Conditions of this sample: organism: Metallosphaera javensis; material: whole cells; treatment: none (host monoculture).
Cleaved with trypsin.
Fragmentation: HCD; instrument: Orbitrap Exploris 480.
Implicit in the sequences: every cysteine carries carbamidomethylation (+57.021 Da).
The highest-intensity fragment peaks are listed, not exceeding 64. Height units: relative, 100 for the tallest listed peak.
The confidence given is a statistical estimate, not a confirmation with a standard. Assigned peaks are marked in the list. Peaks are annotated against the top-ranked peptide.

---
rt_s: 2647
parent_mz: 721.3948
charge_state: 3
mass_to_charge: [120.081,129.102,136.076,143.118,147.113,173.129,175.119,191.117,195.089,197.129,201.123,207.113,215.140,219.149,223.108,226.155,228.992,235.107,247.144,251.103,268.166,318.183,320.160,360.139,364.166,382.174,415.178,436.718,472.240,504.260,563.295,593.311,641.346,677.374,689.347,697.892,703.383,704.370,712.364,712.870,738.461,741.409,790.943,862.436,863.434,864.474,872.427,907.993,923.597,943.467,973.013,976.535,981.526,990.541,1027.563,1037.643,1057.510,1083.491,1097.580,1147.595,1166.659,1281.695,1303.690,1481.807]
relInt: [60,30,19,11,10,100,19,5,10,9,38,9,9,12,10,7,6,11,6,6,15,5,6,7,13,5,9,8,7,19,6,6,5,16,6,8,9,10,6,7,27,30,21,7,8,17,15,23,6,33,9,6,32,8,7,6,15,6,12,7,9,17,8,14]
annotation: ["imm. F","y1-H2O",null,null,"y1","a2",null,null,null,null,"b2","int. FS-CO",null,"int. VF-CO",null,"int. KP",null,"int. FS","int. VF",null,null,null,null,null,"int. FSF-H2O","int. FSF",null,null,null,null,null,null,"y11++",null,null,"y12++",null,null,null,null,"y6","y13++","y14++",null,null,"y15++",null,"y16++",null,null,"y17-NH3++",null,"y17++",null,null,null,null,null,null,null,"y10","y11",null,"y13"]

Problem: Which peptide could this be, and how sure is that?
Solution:
#1 TVFSFVSIDENGKPRPIQK: confident

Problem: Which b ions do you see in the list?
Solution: b2.

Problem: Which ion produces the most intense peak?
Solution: Identity of m/z 173.129: a2 - the first 2 residues (TV), charge 1+, minus CO.